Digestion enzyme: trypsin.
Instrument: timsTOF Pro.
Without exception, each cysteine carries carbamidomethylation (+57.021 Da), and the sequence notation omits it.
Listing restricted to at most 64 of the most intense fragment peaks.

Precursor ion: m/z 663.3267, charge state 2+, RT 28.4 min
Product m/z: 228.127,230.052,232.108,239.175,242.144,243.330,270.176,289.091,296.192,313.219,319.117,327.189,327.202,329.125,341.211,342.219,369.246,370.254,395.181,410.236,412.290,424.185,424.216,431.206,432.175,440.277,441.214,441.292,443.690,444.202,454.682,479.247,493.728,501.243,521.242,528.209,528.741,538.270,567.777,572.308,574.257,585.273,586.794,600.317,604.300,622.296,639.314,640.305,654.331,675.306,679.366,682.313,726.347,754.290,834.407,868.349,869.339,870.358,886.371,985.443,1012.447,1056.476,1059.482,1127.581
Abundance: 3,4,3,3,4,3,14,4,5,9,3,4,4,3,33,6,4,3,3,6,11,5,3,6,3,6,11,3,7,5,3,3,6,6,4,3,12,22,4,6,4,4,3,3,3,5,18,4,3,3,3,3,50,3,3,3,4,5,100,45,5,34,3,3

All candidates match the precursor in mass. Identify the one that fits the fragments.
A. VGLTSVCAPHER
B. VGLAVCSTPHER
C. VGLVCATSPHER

B - VGLAVCSTPHER.

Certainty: 99%
Explained peaks: b3 at 270.18, a4 at 313.22, b4 at 341.21, a5 at 412.29, y3-NH3 at 424.19, b5 at 440.28, y3 at 441.21, y7^2+ at 443.69, y4-NH3 at 521.24, y9^2+ at 528.74, y4 at 538.27, y10^2+ at 585.27, b6 at 600.32, y5-NH3 at 622.30, y5 at 639.31, p-H2O^2+ at 654.33, y6 at 726.35, y7-H2O at 868.35, y7-NH3 at 869.34, y7 at 886.37, y8 at 985.44, y9 at 1056.48